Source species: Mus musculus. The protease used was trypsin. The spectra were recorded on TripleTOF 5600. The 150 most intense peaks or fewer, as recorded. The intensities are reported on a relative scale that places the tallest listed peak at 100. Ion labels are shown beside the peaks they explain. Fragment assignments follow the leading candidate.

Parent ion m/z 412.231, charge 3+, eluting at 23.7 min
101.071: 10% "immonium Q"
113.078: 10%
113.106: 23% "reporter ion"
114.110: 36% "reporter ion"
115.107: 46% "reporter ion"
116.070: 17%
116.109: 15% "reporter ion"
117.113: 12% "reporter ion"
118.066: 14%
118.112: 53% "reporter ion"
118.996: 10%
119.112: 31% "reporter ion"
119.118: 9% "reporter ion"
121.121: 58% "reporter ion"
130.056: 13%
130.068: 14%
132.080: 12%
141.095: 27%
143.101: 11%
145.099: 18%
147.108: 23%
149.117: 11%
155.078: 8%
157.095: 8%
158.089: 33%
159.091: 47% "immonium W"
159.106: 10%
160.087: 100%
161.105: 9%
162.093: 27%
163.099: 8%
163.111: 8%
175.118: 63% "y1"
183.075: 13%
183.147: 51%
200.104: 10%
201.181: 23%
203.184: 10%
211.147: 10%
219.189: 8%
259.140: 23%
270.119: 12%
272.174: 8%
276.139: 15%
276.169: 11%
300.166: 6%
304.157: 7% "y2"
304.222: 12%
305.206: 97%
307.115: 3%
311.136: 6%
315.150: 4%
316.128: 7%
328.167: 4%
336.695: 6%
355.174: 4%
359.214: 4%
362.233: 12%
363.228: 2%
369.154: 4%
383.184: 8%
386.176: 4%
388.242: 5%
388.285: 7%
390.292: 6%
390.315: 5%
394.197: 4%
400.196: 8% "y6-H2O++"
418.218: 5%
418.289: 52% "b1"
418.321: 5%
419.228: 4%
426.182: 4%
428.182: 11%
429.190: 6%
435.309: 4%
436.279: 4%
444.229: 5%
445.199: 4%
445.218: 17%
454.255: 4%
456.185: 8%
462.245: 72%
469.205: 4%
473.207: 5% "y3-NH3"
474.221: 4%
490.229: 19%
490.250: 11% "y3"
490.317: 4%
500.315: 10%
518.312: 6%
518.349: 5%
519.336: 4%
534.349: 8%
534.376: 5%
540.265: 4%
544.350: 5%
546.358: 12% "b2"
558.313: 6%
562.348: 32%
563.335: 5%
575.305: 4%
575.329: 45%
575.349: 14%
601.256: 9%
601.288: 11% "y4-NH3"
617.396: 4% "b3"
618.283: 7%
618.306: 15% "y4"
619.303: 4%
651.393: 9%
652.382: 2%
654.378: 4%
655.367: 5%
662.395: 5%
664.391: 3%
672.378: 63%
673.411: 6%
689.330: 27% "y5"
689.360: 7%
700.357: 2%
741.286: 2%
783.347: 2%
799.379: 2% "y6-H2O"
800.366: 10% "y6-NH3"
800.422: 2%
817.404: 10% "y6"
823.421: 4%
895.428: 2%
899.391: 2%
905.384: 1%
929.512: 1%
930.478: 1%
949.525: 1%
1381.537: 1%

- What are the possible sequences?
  {"(+304.21)-LQAQWER": "99%"}

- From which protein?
  Scaffold attachment factor B1 (Safb, D3YXK2), residues 654 to 660 (not unique: other genes encoding it, 1).

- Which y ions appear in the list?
  y1, y2, y3, y4, y5 and y6.

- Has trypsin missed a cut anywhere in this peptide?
  Zero.